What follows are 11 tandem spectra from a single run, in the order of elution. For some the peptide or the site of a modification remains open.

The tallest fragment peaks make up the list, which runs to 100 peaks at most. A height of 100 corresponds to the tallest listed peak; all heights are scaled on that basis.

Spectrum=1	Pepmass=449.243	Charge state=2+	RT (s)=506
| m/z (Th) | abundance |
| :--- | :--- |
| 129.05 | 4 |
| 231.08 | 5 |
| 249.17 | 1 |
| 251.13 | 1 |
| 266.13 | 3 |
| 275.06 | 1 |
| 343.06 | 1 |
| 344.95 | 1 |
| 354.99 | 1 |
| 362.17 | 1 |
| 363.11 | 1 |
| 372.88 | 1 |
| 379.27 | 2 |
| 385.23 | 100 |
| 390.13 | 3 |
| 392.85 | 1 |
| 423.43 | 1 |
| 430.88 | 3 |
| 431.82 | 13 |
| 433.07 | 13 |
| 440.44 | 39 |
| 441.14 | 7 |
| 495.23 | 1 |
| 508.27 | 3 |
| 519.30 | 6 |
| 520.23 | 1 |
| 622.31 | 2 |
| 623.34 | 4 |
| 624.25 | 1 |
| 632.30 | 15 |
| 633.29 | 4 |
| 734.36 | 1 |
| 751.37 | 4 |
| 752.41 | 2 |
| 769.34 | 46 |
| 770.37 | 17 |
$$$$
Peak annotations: 385.23 (y(6)^2); 769.34 (y(6)); 440.44 (precursor-18^2); 770.37 (y(6)+i); 632.30 (y(5)); 519.30 (y(4)); 623.34 (b(5)); 129.05 (y(1)-18); 633.29 (y(5)+i); 390.13 (y(3)); 508.27 (b(4)); 266.13 (b(2)); 624.25 (b(5)+i); 520.23 (y(4)+i)
Candidate sequences:
1. KHIEN(+0.98)QK 65%
2. KHIENQ(+0.98)K 35%
Too few site-determining ions to place the modification firmly.
Taxon: Homo sapiens | Measured neutral mass: 896.471 Da

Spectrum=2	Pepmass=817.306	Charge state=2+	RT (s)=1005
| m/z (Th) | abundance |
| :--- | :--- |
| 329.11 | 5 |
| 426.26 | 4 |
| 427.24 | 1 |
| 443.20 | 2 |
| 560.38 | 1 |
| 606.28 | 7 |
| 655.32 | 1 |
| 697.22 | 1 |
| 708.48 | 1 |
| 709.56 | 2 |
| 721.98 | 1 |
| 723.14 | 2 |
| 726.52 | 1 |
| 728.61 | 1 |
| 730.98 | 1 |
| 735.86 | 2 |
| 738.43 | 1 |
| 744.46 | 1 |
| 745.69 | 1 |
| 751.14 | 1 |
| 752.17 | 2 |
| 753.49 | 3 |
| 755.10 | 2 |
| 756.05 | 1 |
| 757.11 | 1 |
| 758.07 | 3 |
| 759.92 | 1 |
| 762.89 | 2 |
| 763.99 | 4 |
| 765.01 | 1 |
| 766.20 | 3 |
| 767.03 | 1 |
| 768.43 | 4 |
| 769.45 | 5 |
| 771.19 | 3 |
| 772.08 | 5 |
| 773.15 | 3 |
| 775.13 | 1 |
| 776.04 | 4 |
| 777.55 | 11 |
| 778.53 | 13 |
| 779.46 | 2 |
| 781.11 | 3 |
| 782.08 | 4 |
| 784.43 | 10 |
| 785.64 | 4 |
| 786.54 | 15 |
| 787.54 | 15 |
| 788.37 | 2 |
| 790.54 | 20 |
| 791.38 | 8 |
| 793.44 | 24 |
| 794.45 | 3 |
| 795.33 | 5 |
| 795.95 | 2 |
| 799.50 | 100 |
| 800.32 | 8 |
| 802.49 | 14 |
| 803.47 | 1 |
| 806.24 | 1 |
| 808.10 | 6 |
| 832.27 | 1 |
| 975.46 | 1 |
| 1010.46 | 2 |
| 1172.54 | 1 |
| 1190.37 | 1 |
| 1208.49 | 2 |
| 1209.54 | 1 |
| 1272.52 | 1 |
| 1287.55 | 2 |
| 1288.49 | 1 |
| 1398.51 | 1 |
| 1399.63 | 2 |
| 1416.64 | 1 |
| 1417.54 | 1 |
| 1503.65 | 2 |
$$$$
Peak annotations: 778.53 (y(7)); 606.28 (y(5)); 329.11 (y(3)); 426.26 (y(4)-17); 753.49 (y(14)^2); 779.46 (y(7)+i); 1287.55 (b(12)-18); 427.24 (y(4)-17+i)
Candidate sequences:
1. KASGSENEGDYNPGR with an iron(III) ion in place of three protons (+52.911 Da); the site is not settled 40%
Measured neutral mass: 1632.597 Da

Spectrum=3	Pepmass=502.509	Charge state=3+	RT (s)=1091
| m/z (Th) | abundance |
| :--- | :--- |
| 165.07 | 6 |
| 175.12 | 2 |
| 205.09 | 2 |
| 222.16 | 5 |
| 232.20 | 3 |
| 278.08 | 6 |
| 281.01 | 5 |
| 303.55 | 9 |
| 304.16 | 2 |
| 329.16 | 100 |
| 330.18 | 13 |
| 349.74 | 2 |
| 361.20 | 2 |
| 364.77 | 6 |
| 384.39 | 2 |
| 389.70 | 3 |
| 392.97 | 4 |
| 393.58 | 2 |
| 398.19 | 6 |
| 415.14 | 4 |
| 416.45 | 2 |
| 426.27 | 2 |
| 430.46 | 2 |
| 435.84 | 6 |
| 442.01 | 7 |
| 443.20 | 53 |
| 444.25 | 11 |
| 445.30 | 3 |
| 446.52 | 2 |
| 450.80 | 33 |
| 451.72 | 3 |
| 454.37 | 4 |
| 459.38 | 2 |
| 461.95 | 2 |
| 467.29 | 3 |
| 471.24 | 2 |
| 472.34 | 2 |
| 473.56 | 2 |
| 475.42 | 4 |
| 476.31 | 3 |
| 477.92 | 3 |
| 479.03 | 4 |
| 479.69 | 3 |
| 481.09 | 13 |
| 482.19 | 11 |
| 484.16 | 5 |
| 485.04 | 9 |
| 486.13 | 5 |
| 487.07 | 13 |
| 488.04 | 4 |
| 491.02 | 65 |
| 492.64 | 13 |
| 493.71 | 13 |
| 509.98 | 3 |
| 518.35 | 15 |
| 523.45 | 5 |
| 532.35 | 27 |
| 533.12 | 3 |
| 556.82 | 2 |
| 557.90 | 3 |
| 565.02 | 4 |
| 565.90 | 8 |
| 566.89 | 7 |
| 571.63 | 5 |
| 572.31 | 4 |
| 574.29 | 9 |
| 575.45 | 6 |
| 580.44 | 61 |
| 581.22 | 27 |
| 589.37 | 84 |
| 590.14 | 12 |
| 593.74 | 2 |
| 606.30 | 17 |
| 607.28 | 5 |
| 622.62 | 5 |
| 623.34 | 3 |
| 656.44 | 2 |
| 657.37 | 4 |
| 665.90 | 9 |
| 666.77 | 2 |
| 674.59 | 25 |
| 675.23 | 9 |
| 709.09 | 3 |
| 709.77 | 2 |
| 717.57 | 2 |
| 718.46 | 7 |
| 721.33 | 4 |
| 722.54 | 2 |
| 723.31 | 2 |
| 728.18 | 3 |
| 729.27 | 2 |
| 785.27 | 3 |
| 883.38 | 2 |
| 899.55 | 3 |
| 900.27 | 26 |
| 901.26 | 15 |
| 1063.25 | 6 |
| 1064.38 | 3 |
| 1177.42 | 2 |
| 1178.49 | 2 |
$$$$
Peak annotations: -
Candidate sequences: none found
Measured neutral mass: 1504.505 Da

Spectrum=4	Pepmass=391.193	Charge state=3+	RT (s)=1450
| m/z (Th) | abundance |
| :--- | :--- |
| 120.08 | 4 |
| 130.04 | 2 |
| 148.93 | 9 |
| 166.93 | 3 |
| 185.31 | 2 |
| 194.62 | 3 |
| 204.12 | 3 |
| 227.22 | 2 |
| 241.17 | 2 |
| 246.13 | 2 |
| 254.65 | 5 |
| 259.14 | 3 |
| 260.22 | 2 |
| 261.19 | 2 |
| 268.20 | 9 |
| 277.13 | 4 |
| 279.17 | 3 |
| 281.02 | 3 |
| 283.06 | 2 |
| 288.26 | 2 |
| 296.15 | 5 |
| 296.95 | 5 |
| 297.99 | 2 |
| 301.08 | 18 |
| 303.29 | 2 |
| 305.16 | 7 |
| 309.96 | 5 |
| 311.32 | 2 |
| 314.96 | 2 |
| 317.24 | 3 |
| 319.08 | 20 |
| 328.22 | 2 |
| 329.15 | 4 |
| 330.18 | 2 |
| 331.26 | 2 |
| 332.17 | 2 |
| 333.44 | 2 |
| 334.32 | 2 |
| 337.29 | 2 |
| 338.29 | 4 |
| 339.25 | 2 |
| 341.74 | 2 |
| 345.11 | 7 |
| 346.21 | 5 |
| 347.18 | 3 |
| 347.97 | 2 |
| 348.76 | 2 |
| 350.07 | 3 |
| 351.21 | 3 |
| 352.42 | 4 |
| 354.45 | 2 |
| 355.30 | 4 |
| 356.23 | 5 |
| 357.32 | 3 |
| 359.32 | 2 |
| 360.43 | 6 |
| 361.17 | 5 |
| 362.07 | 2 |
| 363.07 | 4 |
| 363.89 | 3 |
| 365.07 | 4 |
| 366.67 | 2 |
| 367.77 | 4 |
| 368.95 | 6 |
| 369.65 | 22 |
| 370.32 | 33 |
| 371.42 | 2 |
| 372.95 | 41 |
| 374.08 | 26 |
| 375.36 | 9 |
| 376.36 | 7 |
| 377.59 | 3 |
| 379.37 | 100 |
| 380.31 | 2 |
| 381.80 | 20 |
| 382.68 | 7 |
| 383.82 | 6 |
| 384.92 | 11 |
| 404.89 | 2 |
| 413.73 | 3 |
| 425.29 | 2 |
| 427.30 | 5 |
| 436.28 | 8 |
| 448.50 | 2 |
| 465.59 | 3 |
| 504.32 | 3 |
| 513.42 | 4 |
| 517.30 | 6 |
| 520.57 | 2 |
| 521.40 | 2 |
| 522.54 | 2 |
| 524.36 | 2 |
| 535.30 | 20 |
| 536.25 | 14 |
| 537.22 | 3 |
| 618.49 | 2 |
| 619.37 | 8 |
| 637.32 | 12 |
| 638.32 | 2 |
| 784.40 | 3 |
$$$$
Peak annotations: 535.30 (y(5)); 319.08 (b(5)^2 or y(6)^2); 301.08 (y(3)); 637.32 (b(5)); 268.20 (y(5)^2); 619.37 (b(5)-18 or y(6)-17); 120.08 (imm. F); 204.12 (y(2)); 784.40 (b(6)); 638.32 (b(5)+i)
Candidate sequences:
1. KDEYTFSPGK 99%
Backbone bonds with an ion: 4 of 9 | Taxon: Homo sapiens | Measured neutral mass: 1170.557 Da

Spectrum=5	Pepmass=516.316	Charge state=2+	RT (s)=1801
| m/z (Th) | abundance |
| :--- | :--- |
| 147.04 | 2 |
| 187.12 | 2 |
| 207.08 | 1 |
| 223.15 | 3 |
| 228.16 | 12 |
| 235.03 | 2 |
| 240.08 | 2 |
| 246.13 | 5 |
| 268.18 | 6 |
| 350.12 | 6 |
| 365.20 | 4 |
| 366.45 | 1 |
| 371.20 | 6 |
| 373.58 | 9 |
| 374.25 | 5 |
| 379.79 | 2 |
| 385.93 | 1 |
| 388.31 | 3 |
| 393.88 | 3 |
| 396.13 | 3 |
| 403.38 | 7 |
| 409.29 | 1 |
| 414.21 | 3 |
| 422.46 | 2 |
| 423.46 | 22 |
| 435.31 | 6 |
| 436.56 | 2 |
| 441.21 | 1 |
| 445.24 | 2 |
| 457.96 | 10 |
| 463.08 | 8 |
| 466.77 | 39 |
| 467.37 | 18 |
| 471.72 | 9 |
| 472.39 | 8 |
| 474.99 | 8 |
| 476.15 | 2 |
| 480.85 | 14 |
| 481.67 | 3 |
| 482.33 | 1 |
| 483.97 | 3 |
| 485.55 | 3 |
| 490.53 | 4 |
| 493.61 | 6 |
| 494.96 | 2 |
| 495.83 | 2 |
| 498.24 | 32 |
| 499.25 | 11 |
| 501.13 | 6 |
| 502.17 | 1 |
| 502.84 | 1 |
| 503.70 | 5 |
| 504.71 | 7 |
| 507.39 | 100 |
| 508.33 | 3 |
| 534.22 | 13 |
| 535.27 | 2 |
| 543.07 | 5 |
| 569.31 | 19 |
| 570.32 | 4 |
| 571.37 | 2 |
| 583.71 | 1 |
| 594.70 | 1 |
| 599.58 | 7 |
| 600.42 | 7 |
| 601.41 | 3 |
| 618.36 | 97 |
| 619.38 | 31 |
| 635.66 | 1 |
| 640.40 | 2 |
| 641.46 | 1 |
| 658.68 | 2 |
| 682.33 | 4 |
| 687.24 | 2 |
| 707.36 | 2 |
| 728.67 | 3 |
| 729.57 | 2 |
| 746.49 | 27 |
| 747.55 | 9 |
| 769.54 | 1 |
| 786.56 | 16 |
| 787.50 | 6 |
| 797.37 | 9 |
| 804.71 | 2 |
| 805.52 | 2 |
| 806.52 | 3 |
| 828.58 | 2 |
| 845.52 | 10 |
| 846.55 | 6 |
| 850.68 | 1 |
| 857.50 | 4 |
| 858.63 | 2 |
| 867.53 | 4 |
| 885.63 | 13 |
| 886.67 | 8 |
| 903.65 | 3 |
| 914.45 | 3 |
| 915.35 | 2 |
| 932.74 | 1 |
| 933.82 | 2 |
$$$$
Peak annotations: 507.39 (precursor-18^2); 618.36 (y(5)); 466.77 (y(8)^2); 619.38 (y(5)+i); 746.49 (y(6)); 423.46 (y(7)^2); 786.56 (b(7)); 885.63 (b(8)); 228.16 (y(2)-18); 457.96 (y(8)-18^2); 845.52 (y(7)); 747.55 (y(6)+i); 886.67 (b(8)+i); 600.42 (y(5)-18); 787.50 (b(7)+i); 846.55 (y(7)+i); 268.18 (b(3)-18); 374.25 (y(3)); 246.13 (y(2)); 867.53 (b(8)-18); 414.21 (b(4)); 187.12 (b(2)); 640.40 (b(6)-18)
Candidate sequences:
1. VSVKPFQVK 99%
Backbone bonds with an ion: 7 of 8 | Taxon: Homo sapiens | Measured neutral mass: 1030.617 Da

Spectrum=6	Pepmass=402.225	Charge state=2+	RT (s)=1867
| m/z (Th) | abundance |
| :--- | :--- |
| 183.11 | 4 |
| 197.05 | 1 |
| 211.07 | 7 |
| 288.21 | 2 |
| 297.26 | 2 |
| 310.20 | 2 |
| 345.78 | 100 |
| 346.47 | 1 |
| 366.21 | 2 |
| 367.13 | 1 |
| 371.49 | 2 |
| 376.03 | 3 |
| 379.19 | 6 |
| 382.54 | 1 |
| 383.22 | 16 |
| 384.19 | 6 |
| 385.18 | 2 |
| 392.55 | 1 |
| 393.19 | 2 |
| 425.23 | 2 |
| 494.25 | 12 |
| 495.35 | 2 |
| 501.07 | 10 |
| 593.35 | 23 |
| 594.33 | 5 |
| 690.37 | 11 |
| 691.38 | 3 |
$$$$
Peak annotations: 345.78 (y(6)^2); 593.35 (y(5)); 494.25 (y(4)); 690.37 (y(6)); 211.07 (b(2)); 379.19 (y(3)); 594.33 (y(5)+i); 183.11 (a(2)); 691.38 (y(6)+i); 425.23 (b(4)); 495.35 (y(4)+i); 297.26 (y(5)^2)
Candidate sequences:
1. LPVN(+0.98)GFR 99%
Backbone bonds with an ion: 4 of 6 | Taxon: Homo sapiens | Measured neutral mass: 802.435 Da

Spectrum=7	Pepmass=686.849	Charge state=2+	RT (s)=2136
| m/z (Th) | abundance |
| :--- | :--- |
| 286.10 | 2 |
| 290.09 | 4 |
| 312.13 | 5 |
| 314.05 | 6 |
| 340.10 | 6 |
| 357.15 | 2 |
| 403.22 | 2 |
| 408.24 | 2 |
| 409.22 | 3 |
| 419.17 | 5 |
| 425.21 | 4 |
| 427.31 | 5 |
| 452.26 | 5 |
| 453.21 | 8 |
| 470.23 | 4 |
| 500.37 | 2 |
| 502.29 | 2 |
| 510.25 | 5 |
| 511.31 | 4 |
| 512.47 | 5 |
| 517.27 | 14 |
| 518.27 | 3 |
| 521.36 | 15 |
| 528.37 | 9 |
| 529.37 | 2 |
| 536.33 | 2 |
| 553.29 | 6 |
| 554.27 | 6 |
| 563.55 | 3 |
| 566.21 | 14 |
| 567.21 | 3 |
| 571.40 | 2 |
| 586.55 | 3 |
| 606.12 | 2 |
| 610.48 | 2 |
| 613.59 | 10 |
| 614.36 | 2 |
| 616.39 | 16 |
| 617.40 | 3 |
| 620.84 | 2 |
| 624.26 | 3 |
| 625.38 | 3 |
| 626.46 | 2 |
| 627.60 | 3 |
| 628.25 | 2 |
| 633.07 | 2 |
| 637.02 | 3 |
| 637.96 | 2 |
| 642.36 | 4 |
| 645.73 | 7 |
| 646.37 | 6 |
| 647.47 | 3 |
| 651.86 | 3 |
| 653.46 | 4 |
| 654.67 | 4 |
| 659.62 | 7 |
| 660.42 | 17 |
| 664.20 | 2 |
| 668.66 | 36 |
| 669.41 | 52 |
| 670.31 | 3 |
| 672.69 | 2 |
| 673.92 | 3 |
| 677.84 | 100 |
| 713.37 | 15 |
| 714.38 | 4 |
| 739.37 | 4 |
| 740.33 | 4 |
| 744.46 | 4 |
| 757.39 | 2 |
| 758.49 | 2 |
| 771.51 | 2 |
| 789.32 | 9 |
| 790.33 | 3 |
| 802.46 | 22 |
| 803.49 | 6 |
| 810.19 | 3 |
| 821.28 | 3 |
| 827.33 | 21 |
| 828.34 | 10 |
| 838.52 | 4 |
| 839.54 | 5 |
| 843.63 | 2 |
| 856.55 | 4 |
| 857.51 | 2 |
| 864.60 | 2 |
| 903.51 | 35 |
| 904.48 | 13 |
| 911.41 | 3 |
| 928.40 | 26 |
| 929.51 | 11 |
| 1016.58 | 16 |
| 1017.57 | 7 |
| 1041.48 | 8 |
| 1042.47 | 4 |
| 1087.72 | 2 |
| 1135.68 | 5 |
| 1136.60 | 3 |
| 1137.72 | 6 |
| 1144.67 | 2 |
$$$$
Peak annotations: 677.84 (precursor-18^2); 903.51 (y(8)); 802.46 (y(7)); 1016.58 (y(9)); 616.39 (y(6)); 517.27 (y(5)); 904.48 (y(8)+i); 453.21 (b(6)-17); 1017.57 (y(9)+i); 554.27 (b(7)-17); 803.49 (y(7)+i); 553.29 (b(7)-18); 340.10 (b(5)-17); 838.52 (b(9)-18); 739.37 (b(8)-18); 856.55 (b(9)); 470.23 (b(6)); 518.27 (y(5)+i); 617.40 (y(6)+i); 286.10 (b(4)); 403.22 (y(4)); 357.15 (b(5)); 857.51 (b(9)+i); 1144.67 (y(11)); 757.39 (b(8)); 571.40 (b(7))
Candidate sequences:
1. GGNGALTWVNNAAK 99%
Backbone bonds with an ion: 8 of 13 | Taxon: Homo sapiens | Measured neutral mass: 1371.683 Da

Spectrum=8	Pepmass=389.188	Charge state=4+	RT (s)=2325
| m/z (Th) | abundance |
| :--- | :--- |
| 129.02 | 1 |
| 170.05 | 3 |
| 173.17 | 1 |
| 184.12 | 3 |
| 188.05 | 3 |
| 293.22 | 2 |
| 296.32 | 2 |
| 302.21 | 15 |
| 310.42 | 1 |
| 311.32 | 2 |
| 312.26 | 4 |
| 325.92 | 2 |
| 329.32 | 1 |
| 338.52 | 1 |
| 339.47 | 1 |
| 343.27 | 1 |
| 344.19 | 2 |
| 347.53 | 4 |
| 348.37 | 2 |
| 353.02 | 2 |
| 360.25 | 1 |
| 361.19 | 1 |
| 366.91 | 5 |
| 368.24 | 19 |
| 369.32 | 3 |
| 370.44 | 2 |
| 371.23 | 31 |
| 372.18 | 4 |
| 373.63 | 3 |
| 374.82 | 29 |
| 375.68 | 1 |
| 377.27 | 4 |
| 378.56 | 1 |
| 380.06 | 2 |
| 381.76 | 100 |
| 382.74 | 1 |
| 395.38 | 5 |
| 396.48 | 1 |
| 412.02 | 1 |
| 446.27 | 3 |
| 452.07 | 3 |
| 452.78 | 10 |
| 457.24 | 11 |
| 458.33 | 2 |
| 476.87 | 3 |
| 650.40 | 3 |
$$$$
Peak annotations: -
Candidate sequences: unassigned
Measured neutral mass: 1552.723 Da

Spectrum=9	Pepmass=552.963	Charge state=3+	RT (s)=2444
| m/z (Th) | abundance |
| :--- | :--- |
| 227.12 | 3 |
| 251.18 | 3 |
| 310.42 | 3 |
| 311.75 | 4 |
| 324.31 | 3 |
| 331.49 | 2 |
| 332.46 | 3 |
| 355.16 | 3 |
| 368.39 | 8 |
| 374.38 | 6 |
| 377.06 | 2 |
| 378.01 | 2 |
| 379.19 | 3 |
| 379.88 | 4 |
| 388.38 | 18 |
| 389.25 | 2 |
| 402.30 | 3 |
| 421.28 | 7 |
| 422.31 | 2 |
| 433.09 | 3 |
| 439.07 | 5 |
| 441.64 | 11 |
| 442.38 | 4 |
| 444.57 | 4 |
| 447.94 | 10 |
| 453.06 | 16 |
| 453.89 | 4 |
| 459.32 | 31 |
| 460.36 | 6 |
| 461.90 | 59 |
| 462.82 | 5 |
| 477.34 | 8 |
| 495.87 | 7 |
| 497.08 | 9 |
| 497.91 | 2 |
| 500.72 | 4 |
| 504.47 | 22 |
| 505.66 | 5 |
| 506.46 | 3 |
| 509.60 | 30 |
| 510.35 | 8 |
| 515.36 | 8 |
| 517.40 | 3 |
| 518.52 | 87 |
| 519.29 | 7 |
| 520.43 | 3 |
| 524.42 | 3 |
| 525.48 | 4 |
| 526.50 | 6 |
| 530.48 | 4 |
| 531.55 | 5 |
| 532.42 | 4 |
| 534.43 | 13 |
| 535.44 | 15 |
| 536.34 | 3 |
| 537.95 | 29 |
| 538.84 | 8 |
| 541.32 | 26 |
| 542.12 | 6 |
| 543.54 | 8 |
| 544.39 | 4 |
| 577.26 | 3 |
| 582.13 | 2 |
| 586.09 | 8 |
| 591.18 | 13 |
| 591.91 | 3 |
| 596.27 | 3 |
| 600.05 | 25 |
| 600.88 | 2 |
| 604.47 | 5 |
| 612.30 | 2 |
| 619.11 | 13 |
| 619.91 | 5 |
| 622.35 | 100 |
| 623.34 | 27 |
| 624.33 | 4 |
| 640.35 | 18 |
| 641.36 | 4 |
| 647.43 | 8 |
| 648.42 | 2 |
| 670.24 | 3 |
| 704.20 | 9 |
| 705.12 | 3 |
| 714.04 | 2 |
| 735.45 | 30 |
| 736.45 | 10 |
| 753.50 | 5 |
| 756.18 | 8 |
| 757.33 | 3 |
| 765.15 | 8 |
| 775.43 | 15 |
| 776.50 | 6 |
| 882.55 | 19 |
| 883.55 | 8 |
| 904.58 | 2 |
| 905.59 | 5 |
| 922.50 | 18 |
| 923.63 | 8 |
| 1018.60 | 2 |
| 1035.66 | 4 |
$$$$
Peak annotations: -
Candidate sequences: no reliable match
Measured neutral mass: 1655.867 Da

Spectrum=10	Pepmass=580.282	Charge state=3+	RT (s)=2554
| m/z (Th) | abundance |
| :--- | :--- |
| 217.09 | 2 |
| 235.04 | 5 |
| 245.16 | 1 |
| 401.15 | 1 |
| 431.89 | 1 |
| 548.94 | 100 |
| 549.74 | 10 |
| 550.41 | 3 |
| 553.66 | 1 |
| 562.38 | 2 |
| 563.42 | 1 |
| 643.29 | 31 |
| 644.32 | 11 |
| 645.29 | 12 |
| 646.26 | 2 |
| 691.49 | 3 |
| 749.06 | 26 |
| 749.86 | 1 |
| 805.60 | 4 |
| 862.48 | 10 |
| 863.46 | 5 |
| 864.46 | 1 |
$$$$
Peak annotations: 548.94 (y(9)^2); 643.29 (b(6)); 644.32 (b(6)+i); 862.48 (y(7)); 863.46 (y(7)+i); 691.49 (y(12)^2)
Candidate sequences:
1. M(+15.99)LD(-18.01)GLDPHPMLPNYK 25%
2. M(+15.99)LDGLD(-18.01)PHPMLPNYK 5%
Too few site-determining ions to place the modification firmly.
Measured neutral mass: 1737.824 Da

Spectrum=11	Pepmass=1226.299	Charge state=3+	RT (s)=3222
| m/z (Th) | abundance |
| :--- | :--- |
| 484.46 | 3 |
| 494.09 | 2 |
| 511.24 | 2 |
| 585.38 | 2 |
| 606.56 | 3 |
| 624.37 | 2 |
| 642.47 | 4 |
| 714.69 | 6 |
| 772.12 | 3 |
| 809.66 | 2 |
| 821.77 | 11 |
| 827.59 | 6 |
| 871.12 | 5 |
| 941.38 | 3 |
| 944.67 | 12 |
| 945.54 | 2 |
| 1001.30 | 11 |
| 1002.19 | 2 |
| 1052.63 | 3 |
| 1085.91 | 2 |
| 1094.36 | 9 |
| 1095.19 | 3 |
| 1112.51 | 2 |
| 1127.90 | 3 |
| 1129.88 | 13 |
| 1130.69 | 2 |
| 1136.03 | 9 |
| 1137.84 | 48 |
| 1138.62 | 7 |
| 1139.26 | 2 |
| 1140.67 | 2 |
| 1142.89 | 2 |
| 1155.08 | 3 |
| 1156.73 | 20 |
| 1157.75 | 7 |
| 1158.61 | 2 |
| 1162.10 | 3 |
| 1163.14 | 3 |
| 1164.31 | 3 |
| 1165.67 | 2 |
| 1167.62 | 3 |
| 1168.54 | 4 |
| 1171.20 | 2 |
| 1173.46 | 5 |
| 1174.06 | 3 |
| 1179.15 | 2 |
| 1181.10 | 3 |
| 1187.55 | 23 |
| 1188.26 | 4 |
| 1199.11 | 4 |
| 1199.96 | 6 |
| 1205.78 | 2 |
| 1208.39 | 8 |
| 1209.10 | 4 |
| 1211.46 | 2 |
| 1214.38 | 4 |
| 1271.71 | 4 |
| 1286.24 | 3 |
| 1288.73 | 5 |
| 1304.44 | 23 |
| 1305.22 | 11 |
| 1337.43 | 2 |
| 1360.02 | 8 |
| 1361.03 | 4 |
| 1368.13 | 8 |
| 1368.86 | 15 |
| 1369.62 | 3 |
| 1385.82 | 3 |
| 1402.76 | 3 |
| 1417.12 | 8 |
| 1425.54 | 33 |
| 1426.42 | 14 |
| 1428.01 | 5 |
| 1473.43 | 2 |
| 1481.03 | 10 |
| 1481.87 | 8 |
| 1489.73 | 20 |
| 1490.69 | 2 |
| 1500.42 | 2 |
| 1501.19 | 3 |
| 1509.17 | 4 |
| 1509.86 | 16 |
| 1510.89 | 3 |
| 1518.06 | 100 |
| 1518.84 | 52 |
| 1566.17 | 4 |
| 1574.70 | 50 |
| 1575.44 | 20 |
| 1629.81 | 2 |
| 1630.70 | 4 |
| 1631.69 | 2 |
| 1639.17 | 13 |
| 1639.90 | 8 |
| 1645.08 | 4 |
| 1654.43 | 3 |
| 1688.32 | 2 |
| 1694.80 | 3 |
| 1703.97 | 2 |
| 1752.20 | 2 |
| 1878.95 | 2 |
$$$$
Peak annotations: 1518.06 (y(27)^2); 1574.70 (y(28)^2); 1137.84 (y(20)^2); 1425.54 (y(25)^2 or b(26)^2); 1187.55 (y(21)^2); 1304.44 (y(23)^2); 1156.73 (y(10)); 1489.73 (b(14)); 1639.17 (y(29)^2); 944.67 (y(16)^2); 821.77 (y(14)^2); 1001.30 (y(17)^2); 1136.03 (y(30)^3); 1094.36 (y(19)^2); 1368.13 (y(24)^2); 1157.75 (y(10)+i); 871.12 (y(15)^2); 1271.71 (y(11)); 642.47 (b(6)); 941.38 (b(9)); 1402.76 (b(13)); 484.46 (y(4)); 511.24 (b(5)-18); 1490.69 (b(14)+i)
Candidate sequences:
1. GTIQELGQNQYAVSGEIFVVDRN(+0.98)TVEITELPVR at M+1 45%
2. GTIQELGQNQ(+0.98)YAVSGEIFVVDRN(+0.98)TVEITELPVR 10%
3. GTIQELGQN(+0.98)QYAVSGEIFVVDRN(+0.98)TVEITELPVR 5%
Measured neutral mass: 3675.875 Da (M+1 peak)

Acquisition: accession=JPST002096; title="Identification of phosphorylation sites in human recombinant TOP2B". The sample originates from Homo sapiens. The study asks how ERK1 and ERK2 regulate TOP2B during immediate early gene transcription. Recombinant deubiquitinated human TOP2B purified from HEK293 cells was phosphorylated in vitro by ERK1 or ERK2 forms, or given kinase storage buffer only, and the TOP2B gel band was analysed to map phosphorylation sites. In vitro kinase assay, SDS-PAGE, TOP2B band excised; in-gel reduction (TCEP), alkylation (iodoacetamide), trypsin digestion; nano C18 LC, 60 min gradient; LTQ-Orbitrap Velos Pro, positive mode, top-10 data-dependent CID; Mascot phosphosite search. Recorded for this sample: strain: HEK293 (protein source); material: recombinant deubiquitinated TOP2B protein, gel band; treatment: ERK2 kinase; method: nano C18 LC-MS/MS, LTQ-Orbitrap Velos Pro, CID top-10. Enzyme used for proteolysis: trypsin. Fragmentation by CID. The fragment scans are low resolution (about ±0.5 m/z).